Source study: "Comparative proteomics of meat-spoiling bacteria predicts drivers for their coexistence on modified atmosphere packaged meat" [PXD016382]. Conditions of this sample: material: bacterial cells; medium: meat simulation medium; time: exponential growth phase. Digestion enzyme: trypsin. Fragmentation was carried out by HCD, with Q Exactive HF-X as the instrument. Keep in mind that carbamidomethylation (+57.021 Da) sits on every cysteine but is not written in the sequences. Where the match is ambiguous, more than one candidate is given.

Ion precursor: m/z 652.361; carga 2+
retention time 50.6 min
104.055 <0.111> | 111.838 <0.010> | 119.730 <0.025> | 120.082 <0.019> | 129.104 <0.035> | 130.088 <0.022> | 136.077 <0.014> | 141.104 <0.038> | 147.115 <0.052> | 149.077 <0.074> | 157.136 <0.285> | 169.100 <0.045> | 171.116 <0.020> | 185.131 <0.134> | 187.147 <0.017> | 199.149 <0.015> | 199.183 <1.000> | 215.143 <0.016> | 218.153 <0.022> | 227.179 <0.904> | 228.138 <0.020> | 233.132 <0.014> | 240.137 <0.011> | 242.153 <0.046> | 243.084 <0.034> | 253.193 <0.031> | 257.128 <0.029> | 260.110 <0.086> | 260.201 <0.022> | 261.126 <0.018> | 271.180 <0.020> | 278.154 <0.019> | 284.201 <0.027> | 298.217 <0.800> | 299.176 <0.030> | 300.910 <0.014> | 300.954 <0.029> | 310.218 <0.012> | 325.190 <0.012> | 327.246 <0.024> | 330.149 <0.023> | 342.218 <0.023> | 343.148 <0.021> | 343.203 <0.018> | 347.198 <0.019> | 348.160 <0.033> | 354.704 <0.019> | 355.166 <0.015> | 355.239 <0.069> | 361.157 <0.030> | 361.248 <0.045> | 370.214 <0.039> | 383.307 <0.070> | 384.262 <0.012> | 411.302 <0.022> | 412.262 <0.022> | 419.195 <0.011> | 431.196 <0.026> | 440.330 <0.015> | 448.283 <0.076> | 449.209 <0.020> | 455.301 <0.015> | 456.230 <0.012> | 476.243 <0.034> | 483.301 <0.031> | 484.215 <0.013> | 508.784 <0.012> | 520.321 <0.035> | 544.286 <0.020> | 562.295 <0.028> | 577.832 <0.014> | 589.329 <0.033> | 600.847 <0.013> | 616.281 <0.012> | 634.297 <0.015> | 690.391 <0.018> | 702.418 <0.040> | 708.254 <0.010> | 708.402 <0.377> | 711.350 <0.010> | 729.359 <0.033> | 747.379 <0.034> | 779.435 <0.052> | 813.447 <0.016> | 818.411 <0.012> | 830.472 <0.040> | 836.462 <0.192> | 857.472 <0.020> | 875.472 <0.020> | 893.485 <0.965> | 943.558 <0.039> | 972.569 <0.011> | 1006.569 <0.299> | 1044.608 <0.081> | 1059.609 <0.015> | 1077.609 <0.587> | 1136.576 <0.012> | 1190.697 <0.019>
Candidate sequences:
* MQTLQLIEEAK: highly likely
Modified residues: none
Intensity explained: 9%
Bond coverage: 9 of 10
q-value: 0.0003
From protein: Cytidine deaminase (cdd, A0A1D2LUU6)
Location: 1-11
Labelled peaks: imm. M (104.055), b2 (260.110), y9 (1044.608), y1 (147.115), y6 (702.418), y7 (830.472), y8 (943.558), y1-H2O (129.104), b2-NH3 (243.084), y4 (476.243), y5 (589.329), b3 (361.157), y2 (218.153), y1-NH3 (130.088), b3-H2O (343.148), y3 (347.198), y7-NH3 (813.447), y10-H2O^2 (577.832), b4-H2O (456.230)
Probably co-isolated: LIAIGGAPYSTLK/2 at m/z 652.39, with b2 (227.179), y2 (260.201), b3 (298.217), y3 (361.248), b4 (411.302), y4 (448.283), y6 (708.402), y8 (836.462), y9 (893.485), y10 (1006.569), y11 (1077.609), y12 (1190.697)